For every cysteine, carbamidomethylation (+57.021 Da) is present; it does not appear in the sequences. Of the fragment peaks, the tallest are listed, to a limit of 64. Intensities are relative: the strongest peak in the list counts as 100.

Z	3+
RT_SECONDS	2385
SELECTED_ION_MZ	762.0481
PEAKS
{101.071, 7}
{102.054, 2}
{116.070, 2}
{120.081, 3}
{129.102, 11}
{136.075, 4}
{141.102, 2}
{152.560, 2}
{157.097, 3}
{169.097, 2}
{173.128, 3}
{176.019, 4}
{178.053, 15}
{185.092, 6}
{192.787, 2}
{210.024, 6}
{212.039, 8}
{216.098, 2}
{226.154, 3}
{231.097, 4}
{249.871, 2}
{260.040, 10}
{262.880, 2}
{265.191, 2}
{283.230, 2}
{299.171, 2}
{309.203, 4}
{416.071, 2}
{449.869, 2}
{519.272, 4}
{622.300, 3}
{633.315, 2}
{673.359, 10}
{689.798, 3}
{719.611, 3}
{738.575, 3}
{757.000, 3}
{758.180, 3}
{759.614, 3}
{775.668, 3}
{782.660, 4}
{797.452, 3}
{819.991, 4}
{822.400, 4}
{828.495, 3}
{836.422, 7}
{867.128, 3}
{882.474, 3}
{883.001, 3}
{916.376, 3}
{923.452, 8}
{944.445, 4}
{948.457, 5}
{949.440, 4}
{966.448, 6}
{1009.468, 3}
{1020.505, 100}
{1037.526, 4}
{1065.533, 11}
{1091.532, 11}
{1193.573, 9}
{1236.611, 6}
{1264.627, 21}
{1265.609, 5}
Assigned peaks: 1020.505 -> y10 | 1264.627 -> b12 | 1091.532 -> y11 | 1065.533 -> b10 | 673.359 -> y7 | 1193.573 -> b11 | 923.452 -> y9 | 101.071 -> imm. Q | 836.422 -> y8 | 966.448 -> b9 | 185.092 -> PS internal | 948.457 -> b18++ | 822.400 -> b7 | 136.075 -> imm. Y | 1037.526 -> b20-H2O++ | 949.440 -> b9-NH3 | 157.097 -> PS-CO internal | 622.300 -> b5 | 141.102 -> AP-CO internal | 299.171 -> VQA internal | 216.098 -> TN internal | 169.097 -> AP internal
Ranking:
1. STNYRSLGSVQAPSYGARPVSS (90%)
Modifications: none
Backbone bonds with an ion: 10 of 21
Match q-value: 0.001
Stretches of unproven order: S1-R5, S6-L7, G8-S9, G16-R18, P19-S22

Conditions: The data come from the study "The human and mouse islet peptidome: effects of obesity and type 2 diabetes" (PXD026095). Species in the dataset: Homo sapiens and Mus musculus. No protease was used to prepare these peptides. Analysis was carried out on Q Exactive.